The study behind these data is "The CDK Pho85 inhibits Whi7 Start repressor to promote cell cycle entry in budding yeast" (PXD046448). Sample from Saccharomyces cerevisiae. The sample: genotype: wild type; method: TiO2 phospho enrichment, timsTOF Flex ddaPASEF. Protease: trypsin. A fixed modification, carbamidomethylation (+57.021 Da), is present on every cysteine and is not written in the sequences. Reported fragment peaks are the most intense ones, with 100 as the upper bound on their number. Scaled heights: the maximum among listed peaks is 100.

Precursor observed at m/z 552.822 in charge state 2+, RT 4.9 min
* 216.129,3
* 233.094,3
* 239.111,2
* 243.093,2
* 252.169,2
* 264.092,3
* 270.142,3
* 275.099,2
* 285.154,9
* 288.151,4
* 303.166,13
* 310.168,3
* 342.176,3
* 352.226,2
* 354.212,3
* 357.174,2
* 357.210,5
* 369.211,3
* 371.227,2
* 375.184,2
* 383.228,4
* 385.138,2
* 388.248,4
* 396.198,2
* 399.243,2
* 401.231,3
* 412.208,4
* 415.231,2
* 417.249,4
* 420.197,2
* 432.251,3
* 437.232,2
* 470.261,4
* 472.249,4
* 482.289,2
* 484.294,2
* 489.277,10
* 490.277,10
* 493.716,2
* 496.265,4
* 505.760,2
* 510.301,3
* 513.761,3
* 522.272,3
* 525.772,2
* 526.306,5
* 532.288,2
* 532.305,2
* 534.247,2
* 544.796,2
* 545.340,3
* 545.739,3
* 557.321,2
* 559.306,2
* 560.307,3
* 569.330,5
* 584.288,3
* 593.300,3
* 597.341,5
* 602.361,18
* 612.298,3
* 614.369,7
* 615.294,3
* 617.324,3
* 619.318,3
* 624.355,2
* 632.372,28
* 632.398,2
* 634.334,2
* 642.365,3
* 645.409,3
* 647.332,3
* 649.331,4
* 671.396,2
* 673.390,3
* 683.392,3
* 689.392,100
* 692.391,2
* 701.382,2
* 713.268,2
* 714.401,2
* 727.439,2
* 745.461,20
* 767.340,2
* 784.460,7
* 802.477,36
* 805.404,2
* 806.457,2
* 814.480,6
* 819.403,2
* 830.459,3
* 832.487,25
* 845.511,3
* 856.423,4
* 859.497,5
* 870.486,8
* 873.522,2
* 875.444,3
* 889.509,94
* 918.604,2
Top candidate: GSKSISISVAR [0.99]
Mods: none; Elemental formula: C46H85N15O16; Share of listed intensity explained: 17%; Backbone bonds with an ion: 6 of 10; Termini: one end was not made by the enzyme
Assignments:
* 342.176 = b4-H2O
* 415.231 = y4-NH3
* 432.251 = y4
* 545.340 = y5
* 560.307 = b6
* 614.369 = y6-H2O
* 632.372 = y6
* 673.390 = b7
* 727.439 = y7-H2O
* 745.461 = y7
* 814.480 = y8-H2O
* 832.487 = y8
* 859.497 = b9